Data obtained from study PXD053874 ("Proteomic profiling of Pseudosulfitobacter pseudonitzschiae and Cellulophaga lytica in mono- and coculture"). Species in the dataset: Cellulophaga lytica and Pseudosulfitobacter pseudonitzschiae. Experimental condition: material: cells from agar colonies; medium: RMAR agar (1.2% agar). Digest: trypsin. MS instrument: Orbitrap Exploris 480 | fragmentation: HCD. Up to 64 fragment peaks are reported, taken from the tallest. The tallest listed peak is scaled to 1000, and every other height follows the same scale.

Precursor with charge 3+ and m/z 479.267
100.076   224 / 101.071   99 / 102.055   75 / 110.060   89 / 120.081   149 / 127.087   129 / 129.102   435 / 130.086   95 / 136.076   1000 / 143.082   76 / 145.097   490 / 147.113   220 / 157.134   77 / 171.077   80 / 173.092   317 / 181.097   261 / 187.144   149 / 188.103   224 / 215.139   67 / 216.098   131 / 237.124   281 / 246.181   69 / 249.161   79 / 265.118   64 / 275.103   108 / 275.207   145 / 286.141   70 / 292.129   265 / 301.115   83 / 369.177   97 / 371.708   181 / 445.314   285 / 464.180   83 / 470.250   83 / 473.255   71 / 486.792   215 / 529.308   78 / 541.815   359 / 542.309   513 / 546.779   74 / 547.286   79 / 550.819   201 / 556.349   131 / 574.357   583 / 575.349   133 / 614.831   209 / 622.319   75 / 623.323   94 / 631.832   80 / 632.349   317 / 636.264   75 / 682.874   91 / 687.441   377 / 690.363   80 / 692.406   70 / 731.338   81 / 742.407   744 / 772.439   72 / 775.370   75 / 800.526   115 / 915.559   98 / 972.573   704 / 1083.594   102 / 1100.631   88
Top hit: ATYQGDIIEGLKK
Posterior probability: 0.99
PTMs: none; Chemical formula: C64H106N16O21; Calculated monoisotopic mass: 1434.7718 Da; Bonds covered: 11 of 12; Protein match: UspA domain-containing protein (Celly_1213, F0RG75); Species: Cellulophaga lytica; Precursor neutral mass: 1434.779 Da
Fragment assignments:
mz,ion
147.11,y1
275.21,y2
445.31,y4
574.36,y5
687.44,y6
800.53,y7
915.56,y8
972.57,y9
486.79,y9++
1100.63,y10
550.82,y10++
632.35,y11++
682.87,y12++
173.09,b2
636.26,b6
129.10,y1-H2O
130.09,y1-NH3
556.35,y5-H2O
541.82,y10-H2O++
542.31,y10-NH3++
731.34,b7-H2O
145.10,a2
237.12,internal TY-CO
265.12,internal TY
286.14,internal GDI
292.13,internal YQ
301.12,internal QGD
464.18,internal YQGD
101.07,Imm-Q
102.06,Imm-E
136.08,Imm-Y